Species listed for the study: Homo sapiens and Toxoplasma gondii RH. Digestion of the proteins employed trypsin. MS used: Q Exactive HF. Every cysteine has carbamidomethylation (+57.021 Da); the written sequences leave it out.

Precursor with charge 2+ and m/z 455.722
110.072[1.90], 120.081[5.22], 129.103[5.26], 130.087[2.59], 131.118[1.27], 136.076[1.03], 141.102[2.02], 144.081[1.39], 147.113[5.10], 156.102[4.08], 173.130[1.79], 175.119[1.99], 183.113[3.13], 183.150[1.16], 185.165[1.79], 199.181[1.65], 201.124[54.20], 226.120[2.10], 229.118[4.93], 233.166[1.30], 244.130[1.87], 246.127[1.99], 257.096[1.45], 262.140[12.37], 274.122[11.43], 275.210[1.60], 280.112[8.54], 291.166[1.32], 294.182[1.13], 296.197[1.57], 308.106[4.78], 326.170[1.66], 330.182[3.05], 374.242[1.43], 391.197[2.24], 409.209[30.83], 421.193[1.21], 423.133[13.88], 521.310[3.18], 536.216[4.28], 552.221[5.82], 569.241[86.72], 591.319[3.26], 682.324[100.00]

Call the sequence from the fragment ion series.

The 2+ precursor at m/z 455.722 corresponds to a neutral mass of 909.429 Da.

Beginning at water plus a proton (19.018), read the y ions from the C-terminus:
y1 147.113: +128.095 = K
y2 262.140: +115.027 = D
y3 409.209: +147.069 = F
y4 569.241: +160.032 = C(+57.02)
y5 682.324: +113.083 = L/I
Beyond the last y ion, up to the whole peptide (MH+): 228.11 = maybe D + L/I, or E + V, or M + P; order not shown

Sequence with mass gaps: <gap 228.11>LCFDK. Read L as L or I.

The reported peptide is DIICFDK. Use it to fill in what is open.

The gap of 228.11 is DI, calculated 228.111.
Total: 909.427 Da calculated, 909.429 Da from the precursor.

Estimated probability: 99%
Explained peaks: {"F immonium": 120.081, "y1-18": 129.103, "y1-17": 130.087, "y1": 147.113, "a2": 201.124, "b2": 229.118, "y2-18": 244.130, "internal-IC-28": 246.127, "y2": 262.140, "internal-IC": 274.122, "internal-CF-28": 280.112, "internal-CF": 308.106, "y3-18": 391.197, "y3": 409.209, "internal-ICF": 421.193, "internal-CFD": 423.133, "internal-ICFD": 536.216, "y4": 569.241, "y5": 682.324}